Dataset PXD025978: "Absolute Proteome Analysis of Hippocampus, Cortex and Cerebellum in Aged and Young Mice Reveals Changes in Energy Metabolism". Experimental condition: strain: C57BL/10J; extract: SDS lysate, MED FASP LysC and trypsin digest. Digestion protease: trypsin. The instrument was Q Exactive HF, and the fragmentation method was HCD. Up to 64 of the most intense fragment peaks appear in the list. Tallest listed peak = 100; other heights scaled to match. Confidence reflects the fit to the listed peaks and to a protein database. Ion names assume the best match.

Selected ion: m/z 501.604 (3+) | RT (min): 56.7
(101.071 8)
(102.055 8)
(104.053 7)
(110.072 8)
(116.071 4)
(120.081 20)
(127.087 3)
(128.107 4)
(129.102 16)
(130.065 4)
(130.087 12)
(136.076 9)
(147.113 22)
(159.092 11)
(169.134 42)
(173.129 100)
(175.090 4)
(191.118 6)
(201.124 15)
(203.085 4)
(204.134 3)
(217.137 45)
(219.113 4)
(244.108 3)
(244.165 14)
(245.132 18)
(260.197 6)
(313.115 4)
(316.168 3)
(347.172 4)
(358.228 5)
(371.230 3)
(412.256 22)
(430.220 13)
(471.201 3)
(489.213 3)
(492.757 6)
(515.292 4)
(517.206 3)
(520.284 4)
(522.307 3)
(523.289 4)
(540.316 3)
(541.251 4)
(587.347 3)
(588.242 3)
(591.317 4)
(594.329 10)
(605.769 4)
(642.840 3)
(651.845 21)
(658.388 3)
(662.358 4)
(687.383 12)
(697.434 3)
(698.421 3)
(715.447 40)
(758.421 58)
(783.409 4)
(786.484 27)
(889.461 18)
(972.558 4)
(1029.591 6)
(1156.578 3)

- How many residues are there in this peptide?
  14 residues.

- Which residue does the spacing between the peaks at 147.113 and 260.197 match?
  The residue mass of leucine or isoleucine (L/I) is 113.084, which matches the gap of 113.084.

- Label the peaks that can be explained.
  147.113 is y1 +K | 260.197 is y2 +L | 715.447 is y6 | 358.228 is y6^2 | 786.484 is y7 +A | 972.558 is y8 +W | 1029.591 is y9 +G | 515.292 is y9^2 | 594.329 is y11^2 +GT | 651.845 is y12^2 +D | 201.124 is b2 +SI | 129.102 is y1-18 | 130.087 is y1-17 | 697.434 is y6-18 | 698.421 is y6-17 | 642.840 is y12-18^2 | 173.129 is a2 | 244.108 is GW internal | 159.092 is Imm-W

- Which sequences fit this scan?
  1) SIDGTGWAPTRTLK (0.99)